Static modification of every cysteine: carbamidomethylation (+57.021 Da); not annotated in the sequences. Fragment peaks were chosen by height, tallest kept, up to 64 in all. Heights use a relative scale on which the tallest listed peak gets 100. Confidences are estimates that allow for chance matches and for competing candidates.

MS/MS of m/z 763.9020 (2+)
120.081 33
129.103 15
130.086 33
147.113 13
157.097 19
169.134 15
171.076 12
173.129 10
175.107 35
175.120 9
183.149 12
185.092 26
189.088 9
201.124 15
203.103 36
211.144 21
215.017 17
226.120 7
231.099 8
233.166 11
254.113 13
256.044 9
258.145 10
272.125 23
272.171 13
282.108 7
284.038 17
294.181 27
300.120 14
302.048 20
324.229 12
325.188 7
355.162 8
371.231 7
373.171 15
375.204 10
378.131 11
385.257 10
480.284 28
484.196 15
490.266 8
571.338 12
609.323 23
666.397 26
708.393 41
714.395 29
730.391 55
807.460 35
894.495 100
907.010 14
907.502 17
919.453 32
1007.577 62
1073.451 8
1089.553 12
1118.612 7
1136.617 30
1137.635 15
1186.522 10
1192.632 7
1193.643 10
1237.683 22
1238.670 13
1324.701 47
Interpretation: TTSTELSVVESVFK
Reliability: firm
Calculated mass: 1525.7876 Da
Explained intensity: 54%
Bond coverage: 10 of 13
Organism: Homo sapiens
Neutral mass: 1525.789 Da
Stretches of unproven order: S3-T4, S11-V12
Marked peaks:
m/z 147.113: y1
m/z 294.181: y2
m/z 480.284: y4
m/z 609.323: y5
m/z 708.393: y6
m/z 807.460: y7
m/z 894.495: y8
m/z 1007.577: y9
m/z 1136.617: y10
m/z 1324.701: y12
m/z 203.103: b2
m/z 129.103: y1-H2O
m/z 130.086: y1-NH3
m/z 1118.612: y10-H2O
m/z 185.092: b2-H2O
m/z 272.125: b3-H2O
m/z 373.171: b4-H2O
m/z 175.107: a2
m/z 171.076: internal TS-H2O
m/z 173.129: internal LS-CO
m/z 189.088: internal TS
m/z 201.124: internal LS
m/z 231.099: internal TE
m/z 120.081: immonium F

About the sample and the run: The material is from Homo sapiens. The spectra were recorded with HCD fragmentation.